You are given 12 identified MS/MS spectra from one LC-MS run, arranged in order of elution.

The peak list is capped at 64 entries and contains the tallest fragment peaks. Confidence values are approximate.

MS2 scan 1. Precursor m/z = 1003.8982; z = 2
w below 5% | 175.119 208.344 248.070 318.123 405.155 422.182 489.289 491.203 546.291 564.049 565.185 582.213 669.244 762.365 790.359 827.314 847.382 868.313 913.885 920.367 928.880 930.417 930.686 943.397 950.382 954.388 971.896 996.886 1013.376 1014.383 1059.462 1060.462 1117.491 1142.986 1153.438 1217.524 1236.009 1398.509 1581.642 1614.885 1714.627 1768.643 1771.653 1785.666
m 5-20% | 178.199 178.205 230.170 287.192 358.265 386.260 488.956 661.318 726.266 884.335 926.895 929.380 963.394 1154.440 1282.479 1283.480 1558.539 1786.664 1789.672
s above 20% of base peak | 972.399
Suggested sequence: (tmt)-GVC(cam)DEGM(ox)EGTGSC(cam)SC(cam)R
Match confidence: 0.99
Molecular formula: C71[13C]4H124N23[15N]O32S4 | Matched intensity: 30% | Backbone bonds with an ion: 14 of 15
Fragment assignments: y1 (175.119) | intact tag (230.170) | b1 (287.192) | y2-NH3 (318.123) | a2 (358.265) | b2 (386.260) | y3-NH3 (405.155) | y3 (422.182) | b3 (546.291) | y4-NH3 (565.185) | y4 (582.213) | b4 (661.318) | y5 (669.244) | y6 (726.266) | a5 (762.365) | b5 (790.359) | y7 (827.314) | b6 (847.382) | y8 (884.335) | b7-CH4SO (930.417) | p-CH4SO++ (971.896) | y9 (1013.376) | y9 isotope (1014.383) | b8-CH4SO (1059.462) | b8-CH4SO isotope (1060.462) | y11-CH4SO (1153.438) | b10-CH4SO (1217.524) | y12-CH4SO (1282.479)

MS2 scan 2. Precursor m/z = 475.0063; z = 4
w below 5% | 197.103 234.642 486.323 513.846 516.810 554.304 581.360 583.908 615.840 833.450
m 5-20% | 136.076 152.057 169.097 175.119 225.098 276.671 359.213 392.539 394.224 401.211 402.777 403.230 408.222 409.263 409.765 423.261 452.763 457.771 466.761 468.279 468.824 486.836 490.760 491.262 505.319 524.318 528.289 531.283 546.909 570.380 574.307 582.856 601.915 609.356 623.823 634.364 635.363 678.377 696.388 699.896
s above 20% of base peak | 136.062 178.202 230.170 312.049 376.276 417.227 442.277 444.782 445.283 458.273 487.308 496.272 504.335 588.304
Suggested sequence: (tmt)-EHISHVENAM(ox)QK(tmt)
Match confidence: 0.99
Molecular formula: C75[13C]8H135N21[15N]2O25S | Matched intensity: 37% | Backbone bonds with an ion: 11 of 11
Fragment assignments: intact tag (230.170) | b1 (359.213) | y1 (376.276) | b8+++ (392.539) | y8+++ (401.211) | b5-H2O++ (408.222) | b5++ (417.227) | b6++ (466.761) | a2 (468.279) | y2-H2O (486.323) | y2-NH3 (487.308) | b2 (496.272) | y2 (504.335) | b7++ (531.283) | a3 (581.360) | b8++ (588.304) | b3 (609.356) | b9++ (623.823) | b4-H2O (678.377) | b4 (696.388) | b5 (833.450)

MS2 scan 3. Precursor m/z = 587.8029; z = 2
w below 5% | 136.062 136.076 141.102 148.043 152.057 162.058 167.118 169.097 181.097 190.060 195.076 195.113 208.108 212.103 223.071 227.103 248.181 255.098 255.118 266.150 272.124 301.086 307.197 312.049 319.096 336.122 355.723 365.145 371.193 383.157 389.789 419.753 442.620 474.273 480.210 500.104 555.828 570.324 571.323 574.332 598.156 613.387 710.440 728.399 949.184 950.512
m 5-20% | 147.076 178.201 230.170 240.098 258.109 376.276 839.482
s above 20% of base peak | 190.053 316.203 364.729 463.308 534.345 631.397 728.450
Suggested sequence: (ac)-M(ox)EQPPASK(tmt)
Match confidence: 0.99
Molecular formula: C47[13C]4H84N11[15N]O17S | Matched intensity: 86% | Backbone bonds with an ion: 7 of 7
Fragment assignments: internal PA-CO (141.102) | a1 (162.058) | internal PP-CO (167.118) | internal PA (169.097) | b1 (190.053) | internal PP (195.113) | intact tag (230.170) | internal EQ-H2O (240.098) | b2-CH4SO (255.098) | internal EQ (258.109) | internal PPA (266.150) | b2-H2O (301.086) | y4-H2O++ (307.197) | y4++ (316.203) | b2 (319.096) | y5-H2O++ (355.723) | y5++ (364.729) | y1 (376.276) | b3-CH4SO (383.157) | y6-H2O++ (419.753) | y2 (463.308) | b4-CH4SO (480.210) | y3 (534.345) | y4-H2O (613.387) | y4 (631.397) | y5-H2O (710.440) | y5 (728.450) | y6-NH3 (839.482)

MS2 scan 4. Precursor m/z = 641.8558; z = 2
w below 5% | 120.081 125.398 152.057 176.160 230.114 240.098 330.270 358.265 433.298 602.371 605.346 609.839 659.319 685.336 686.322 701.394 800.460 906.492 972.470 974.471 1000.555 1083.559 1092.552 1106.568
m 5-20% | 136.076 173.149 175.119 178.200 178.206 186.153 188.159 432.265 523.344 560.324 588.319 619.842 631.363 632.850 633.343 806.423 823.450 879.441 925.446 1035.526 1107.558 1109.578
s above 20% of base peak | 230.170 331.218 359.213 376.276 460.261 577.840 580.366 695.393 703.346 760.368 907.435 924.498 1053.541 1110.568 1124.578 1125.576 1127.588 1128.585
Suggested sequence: (tmt)-ETQDGFK(tmt)
Match confidence: 0.99
Molecular formula: C51[13C]8H93N11[15N]2O18 | Matched intensity: 56% | Backbone bonds with an ion: 6 of 6
Fragment assignments: immonium F (120.081) | internal TQ (230.114) | intact tag (230.170) | a1 (331.218) | y1-H2O (358.265) | b1 (359.213) | y1 (376.276) | a2 (432.265) | b2 (460.261) | y2 (523.344) | a3 (560.324) | y3 (580.366) | b3 (588.319) | p-H2O++ (632.850) | p-NH3++ (633.343) | b4-H2O (685.336) | b4-NH3 (686.322) | y4 (695.393) | b4 (703.346) | b5 (760.368) | y5-NH3 (806.423) | y5 (823.450) | a6 (879.441) | y6-H2O (906.492) | b6 (907.435) | y6 (924.498)

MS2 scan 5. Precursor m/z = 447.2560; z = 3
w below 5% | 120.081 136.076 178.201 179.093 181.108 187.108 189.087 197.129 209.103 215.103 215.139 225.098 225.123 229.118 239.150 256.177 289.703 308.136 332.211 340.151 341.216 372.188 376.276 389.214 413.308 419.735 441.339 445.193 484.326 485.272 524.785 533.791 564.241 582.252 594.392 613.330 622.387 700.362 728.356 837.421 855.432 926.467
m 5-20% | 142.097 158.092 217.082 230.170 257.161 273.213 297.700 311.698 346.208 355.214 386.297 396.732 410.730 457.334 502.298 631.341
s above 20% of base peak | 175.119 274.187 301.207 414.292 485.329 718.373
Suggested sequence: (tmt)-ALAHSELDVR
Match confidence: 0.99
Molecular formula: C55[13C]4H99N16[15N]O18 | Matched intensity: 89% | Backbone bonds with an ion: 9 of 9
Fragment assignments: y1-NH3 (158.092) | y1 (175.119) | internal AH-CO (181.108) | internal DV-CO (187.108) | internal SE-CO (189.087) | internal AH (209.103) | internal DV (215.103) | internal SE (217.082) | internal HS (225.098) | internal LD (229.118) | intact tag (230.170) | y2-H2O (256.177) | y2-NH3 (257.161) | a1 (273.213) | y2 (274.187) | b1 (301.207) | b4++ (311.698) | b5-H2O++ (346.208) | b5++ (355.214) | y3-NH3 (372.188) | a2 (386.297) | y3 (389.214) | b6-H2O++ (410.730) | b2 (414.292) | b6++ (419.735) | internal SELD (445.193) | a3 (457.334) | y4-NH3 (485.272) | b3 (485.329) | y4 (502.298) | b8-H2O++ (524.785) | b8++ (533.791) | a4 (594.392) | y5-H2O (613.330) | b4 (622.387) | y5 (631.341) | y6-H2O (700.362) | y6 (718.373) | y7-H2O (837.421) | y7 (855.432) | y8 (926.467)

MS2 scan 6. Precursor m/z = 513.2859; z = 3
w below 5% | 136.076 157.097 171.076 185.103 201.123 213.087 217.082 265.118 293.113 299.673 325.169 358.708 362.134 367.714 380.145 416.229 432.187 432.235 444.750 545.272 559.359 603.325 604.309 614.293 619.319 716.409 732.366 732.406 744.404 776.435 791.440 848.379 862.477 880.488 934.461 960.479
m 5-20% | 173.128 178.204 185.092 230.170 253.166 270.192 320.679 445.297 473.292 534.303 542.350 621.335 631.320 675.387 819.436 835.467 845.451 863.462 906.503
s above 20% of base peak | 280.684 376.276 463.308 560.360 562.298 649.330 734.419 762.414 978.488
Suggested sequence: (tmt)-QVC(cam)VFDPSK(tmt)
Match confidence: 0.98
Molecular formula: C63[13C]8H114N14[15N]2O19S | Matched intensity: 54% | Backbone bonds with an ion: 4 of 8
Fragment assignments: internal PS-CO (157.097) | internal PS (185.092) | internal DP (213.087) | intact tag (230.170) | y3++ (280.684) | y1 (376.276) | y2-H2O (445.297) | y2 (463.308) | y3-H2O (542.350) | y3 (560.360) | y4 (675.387) | a5 (835.467) | b5-H2O (845.451) | b5 (863.462) | b6-H2O (960.479) | b6 (978.488)

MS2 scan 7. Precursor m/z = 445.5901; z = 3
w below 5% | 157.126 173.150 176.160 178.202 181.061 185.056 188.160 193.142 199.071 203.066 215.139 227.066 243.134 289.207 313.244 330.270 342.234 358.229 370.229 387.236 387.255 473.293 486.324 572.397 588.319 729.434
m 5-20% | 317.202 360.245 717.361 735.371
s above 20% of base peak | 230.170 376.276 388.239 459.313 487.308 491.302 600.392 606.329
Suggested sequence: (tmt)-SAVLEDDK(tmt)
Match confidence: 0.99
Molecular formula: C52[13C]8H101N11[15N]2O20 | Matched intensity: 93% | Backbone bonds with an ion: 7 of 7
Fragment assignments: internal LE-CO (215.139) | intact tag (230.170) | internal LE (243.134) | a1 (289.207) | b1 (317.202) | a2 (360.245) | b2-H2O (370.229) | y1 (376.276) | b2 (388.239) | a3 (459.313) | y2-H2O (473.293) | b3 (487.308) | y2 (491.302) | a4 (572.397) | y3-H2O (588.319) | b4 (600.392) | y3 (606.329) | y4-H2O (717.361) | b5 (729.434) | y4 (735.371)

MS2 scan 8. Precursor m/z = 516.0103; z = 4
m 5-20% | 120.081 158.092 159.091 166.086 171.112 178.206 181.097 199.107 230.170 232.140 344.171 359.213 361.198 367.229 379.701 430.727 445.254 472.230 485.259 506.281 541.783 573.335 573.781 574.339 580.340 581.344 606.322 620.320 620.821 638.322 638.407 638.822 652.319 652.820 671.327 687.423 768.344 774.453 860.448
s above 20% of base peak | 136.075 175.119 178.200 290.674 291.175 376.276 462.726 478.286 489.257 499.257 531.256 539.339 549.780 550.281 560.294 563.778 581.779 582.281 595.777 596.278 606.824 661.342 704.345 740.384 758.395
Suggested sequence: (tmt)-EFM(ox)DRHEIPTAQWR
Match confidence: 0.99
Molecular formula: C88[13C]4H138N25[15N]O26S | Matched intensity: 53% | Backbone bonds with an ion: 12 of 13
Fragment assignments: immonium F (120.081) | y1-NH3 (158.092) | immonium W (159.091) | internal PT-CO (171.112) | y1 (175.119) | internal PT-H2O (181.097) | internal PT (199.107) | intact tag (230.170) | y2-NH3 (344.171) | b1 (359.213) | y2 (361.198) | y6++ (379.701) | b5++ (462.726) | y3-NH3 (472.230) | a2 (478.286) | y3 (489.257) | b2 (506.281) | b6++ (531.256) | y4 (560.294) | b7++ (595.777) | b7++ isotope (596.278) | b8++ (652.319) | y5 (661.342) | b4-CH4SO (704.345) | y6-H2O (740.384) | y6 (758.395) | b4 (768.344) | b5-CH4SO (860.448)

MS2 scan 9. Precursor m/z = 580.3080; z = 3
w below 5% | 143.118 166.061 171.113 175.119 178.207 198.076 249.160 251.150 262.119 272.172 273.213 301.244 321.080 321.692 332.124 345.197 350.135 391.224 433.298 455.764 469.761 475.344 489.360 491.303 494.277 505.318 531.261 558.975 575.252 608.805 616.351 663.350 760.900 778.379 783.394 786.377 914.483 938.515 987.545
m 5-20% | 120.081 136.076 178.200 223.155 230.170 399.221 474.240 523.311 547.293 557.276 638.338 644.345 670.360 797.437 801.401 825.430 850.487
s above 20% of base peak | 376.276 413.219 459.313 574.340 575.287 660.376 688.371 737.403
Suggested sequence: (tmt)-DETIHIYDM(ox)K(tmt)
Match confidence: 0.99
Molecular formula: C71[13C]8H125N15[15N]2O24S | Matched intensity: 81% | Backbone bonds with an ion: 9 of 9
Fragment assignments: immonium Y (136.076) | internal IH-CO (223.155) | intact tag (230.170) | internal IH (251.150) | b1 (345.197) | y1 (376.276) | b5++ (413.219) | y2-CH4SO (459.313) | b6++ (469.761) | b2 (474.240) | y2 (523.311) | a3 (547.293) | b3-H2O (557.276) | p-CH4SO+++ (558.975) | y3-CH4SO (574.340) | b3 (575.287) | b8++ (608.805) | y3 (638.338) | a4 (660.376) | b4-H2O (670.360) | b4 (688.371) | y4-CH4SO (737.403) | y4-H2O (783.394) | a5 (797.437) | y4 (801.401) | b5 (825.430) | y5-CH4SO (850.487) | y5 (914.483) | b6 (938.515) | y6-CH4SO (987.545)

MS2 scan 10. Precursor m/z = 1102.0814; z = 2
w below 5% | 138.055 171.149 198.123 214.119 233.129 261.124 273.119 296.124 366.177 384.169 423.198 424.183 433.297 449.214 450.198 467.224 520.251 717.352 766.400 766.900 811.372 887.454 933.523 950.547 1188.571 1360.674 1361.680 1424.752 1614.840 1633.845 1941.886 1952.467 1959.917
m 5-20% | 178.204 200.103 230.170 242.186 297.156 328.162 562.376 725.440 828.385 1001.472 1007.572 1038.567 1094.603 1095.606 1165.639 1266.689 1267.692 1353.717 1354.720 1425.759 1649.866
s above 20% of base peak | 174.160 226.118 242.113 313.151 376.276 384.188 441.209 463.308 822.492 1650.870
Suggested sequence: (ac)-AQAAGLPQASTASGQPYVSK(tmt)
Match confidence: 0.99
Molecular formula: C93[13C]4H156N25[15N]O32 | Matched intensity: 80% | Backbone bonds with an ion: 17 of 19
Fragment assignments: internal PQ-CO (198.123) | internal QA (200.103) | a2 (214.119) | internal PQ (226.118) | intact tag (230.170) | internal PY-CO (233.129) | b2 (242.113) | internal PY (261.124) | internal SGQ (273.119) | b3-NH3 (296.124) | internal PQA (297.156) | b3 (313.151) | internal QAAG (328.162) | b4-H2O (366.177) | y1 (376.276) | b4 (384.188) | b5-H2O (423.198) | b5-NH3 (424.183) | b5 (441.209) | y2 (463.308) | y3 (562.376) | y4 (725.440) | y5 (822.492) | y6-NH3 (933.523) | y6 (950.547) | y7 (1007.572) | y8 (1094.603) | y8 isotope (1095.606) | y9 (1165.639) | y10 (1266.689) | y10 isotope (1267.692) | y11 (1353.717) | y11 isotope (1354.720) | y12 (1424.752) | y14 (1649.866)

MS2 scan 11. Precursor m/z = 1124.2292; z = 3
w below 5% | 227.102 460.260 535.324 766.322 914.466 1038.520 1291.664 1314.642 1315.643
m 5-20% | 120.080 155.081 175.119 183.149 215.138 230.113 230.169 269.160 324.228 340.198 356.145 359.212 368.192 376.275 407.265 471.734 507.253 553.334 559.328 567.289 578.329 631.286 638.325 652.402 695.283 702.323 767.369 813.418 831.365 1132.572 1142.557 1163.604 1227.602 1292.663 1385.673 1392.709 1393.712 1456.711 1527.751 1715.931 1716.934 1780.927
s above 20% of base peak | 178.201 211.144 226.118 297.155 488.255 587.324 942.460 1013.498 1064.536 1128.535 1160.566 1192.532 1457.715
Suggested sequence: (tmt)-EEVPEEAFPGAAAPLLTQVPTVEAPEM(ox)M(ox)R
Match confidence: 0.99
Molecular formula: C145[13C]4H237N34[15N]O49S2 | Matched intensity: 74% | Backbone bonds with an ion: 15 of 28
Fragment assignments: immonium F (120.080) | internal PG (155.081) | y1 (175.119) | internal PL-CO (183.149) | internal PL (211.144) | internal LT (215.138) | internal PGA (226.118) | internal PE (227.102) | internal TQ (230.113) | intact tag (230.169) | internal PGAA (297.155) | internal PLL (324.228) | internal PEE (356.145) | b1 (359.212) | internal PGAAA (368.192) | a2 (460.260) | b2 (488.255) | internal PLLTQ (553.334) | a3 (559.328) | b3 (587.324) | y5-CH4SO (631.286) | internal PLLTQV (652.402) | y5 (695.283) | y6-CH4SO (702.323) | y6 (766.322) | b5 (813.418) | y7-CH4SO (831.365) | a6 (914.466) | b6 (942.460) | b7 (1013.498) | y10-CH4SO (1128.535) | a8 (1132.572) | b8-H2O (1142.557) | b8 (1160.566) | y10 (1192.532) | y11-CH4SO (1227.602) | b10 (1314.642) | b10 isotope (1315.643) | b11 (1385.673) | b12 (1456.711) | b12 isotope (1457.715) | b13 (1527.751)

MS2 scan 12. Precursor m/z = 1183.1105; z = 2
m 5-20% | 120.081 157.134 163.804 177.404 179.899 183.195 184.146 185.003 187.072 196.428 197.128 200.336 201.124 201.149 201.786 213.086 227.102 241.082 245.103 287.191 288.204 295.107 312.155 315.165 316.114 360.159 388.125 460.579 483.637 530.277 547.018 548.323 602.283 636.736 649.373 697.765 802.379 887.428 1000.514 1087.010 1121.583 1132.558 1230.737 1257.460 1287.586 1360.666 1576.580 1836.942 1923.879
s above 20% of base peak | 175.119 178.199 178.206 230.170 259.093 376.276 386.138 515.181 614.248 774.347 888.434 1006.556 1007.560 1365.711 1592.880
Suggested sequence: (tmt)-GAGDEDLIMLDIYAIEELR
Match confidence: 0.99
Molecular formula: C101[13C]4H170N23[15N]O35S | Matched intensity: 23% | Backbone bonds with an ion: 9 of 18
Fragment assignments: y1 (175.119) | intact tag (230.170) | b1 (287.191) | y2 (288.204) | b4 (530.277) | b6 (774.347) | b7 (887.428) | b8 (1000.514) | y8 (1006.556) | y8 isotope (1007.560) | y9 (1121.583) | y11 (1365.711)

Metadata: The sample under study is from Mus musculus. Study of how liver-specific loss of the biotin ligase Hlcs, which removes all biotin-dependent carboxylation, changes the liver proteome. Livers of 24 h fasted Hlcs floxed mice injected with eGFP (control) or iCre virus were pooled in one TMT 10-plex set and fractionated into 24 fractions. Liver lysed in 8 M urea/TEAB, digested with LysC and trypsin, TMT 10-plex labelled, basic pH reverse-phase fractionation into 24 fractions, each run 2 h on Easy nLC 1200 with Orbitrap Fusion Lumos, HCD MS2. Conditions of this sample: run type: fraction series; material: liver; genotype: Hlcs floxed; time: 24 h fasted; tmt mix: eGFP-injected control and iCre-injected Hlcs liver knockout; fraction: 18. Enzymatic digestion was performed using trypsin. Tandem mass spectra were obtained on Orbitrap Fusion Lumos by means of HCD fragmentation.